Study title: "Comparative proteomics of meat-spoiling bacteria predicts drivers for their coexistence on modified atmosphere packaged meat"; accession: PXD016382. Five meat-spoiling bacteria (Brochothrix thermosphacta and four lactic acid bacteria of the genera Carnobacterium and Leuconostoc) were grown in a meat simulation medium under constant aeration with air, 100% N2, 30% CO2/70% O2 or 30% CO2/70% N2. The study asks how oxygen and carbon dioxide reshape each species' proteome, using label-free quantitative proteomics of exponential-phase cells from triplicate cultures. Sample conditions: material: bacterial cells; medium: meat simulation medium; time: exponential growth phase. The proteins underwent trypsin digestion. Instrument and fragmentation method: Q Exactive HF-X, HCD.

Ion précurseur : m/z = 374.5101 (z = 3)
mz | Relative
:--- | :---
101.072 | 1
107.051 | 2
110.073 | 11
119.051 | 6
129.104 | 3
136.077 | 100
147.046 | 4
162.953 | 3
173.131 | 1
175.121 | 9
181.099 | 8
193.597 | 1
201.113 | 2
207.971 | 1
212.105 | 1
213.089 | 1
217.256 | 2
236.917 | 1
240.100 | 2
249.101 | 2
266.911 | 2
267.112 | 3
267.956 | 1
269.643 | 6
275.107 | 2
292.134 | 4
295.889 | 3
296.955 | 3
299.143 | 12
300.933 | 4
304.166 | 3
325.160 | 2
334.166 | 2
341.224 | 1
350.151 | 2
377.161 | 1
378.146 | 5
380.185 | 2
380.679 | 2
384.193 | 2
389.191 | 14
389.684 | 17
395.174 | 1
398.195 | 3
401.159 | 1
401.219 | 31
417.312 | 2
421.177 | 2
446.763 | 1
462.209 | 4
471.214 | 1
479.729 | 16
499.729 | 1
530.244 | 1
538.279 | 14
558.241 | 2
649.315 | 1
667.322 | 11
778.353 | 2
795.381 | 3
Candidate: YYQEHPER
ID confidence: 99%
Modifications: none; Monoisotopic mass: 1120.4938 Da; Precursor mass error: +13.1 ppm; Matched intensity: 78%; Cleavages seen: 7 of 7; Specificity: one end was not made by the enzyme
Interpreted peaks: 101.072: immonium Q; 110.073: immonium H; 136.077: immonium Y; 175.121: y1; 201.113: y3++; 249.101: internal EH-H2O; 267.112: internal EH; 269.643: y4++; 292.134: internal YQ; 299.143: a2; 304.166: y2; 325.160: y5-H2O++; 334.166: y5++; 377.161: internal QEH-H2O; 384.193: y3-NH3; 389.191: y6-H2O++; 389.684: y6-NH3++; 395.174: internal QEH; 398.195: y6++; 401.219: y3; 421.177: internal YQE; 471.214: y7-NH3++; 479.729: y7++; 538.279: y4; 558.241: internal YQEH; 649.315: y5-H2O; 667.322: y5; 778.353: y6-NH3; 795.381: y6